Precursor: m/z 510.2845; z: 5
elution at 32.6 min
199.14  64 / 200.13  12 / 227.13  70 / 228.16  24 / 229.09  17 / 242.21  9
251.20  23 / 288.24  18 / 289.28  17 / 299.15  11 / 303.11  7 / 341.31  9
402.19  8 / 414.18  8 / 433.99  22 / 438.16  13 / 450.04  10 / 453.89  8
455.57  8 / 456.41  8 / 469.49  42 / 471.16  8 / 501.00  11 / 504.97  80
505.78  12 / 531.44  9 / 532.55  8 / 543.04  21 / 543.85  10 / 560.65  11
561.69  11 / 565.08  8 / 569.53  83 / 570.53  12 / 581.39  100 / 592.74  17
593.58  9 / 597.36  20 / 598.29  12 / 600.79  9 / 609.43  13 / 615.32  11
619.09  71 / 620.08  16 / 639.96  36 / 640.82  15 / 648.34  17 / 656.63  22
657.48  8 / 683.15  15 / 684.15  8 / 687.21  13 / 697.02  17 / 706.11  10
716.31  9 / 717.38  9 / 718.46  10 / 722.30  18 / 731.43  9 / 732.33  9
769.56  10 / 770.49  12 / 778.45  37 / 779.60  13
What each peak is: y(2) +KR at 303.11, y(8)++ at 469.49, y(9)++ +A at 504.97, y(10)++ +E at 569.53, y(11)++ +V at 619.09, y(12)++ +Q at 683.15, y(13)++ +V at 732.33, b(2) +IL at 227.13, b(6) at 615.32, b(10)++ at 543.04, b(12)++ +VQ at 656.63, b(13)++ +V at 706.11, b(14)++ +E at 770.49, a(2) at 199.14
Rank 1: ILSADDEKIVVQVEAANSKPHKR - 99%
Modified residues: none
Mass error: +1.8 ppm
Matched intensity: 41%
Backbone bonds with an ion: 9 of 22
Measured neutral mass: 2546.386 Da
Stretches of unproven order: S3-D6, E7-V10, A16-H21, K22-R23

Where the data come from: The sample was sourced from Cutibacterium granulosum DSM 20700. The protease here was trypsin. Spectra were recorded on Orbitrap Fusion Lumos using CID fragmentation. Fragment tolerance: 0.5 m/z.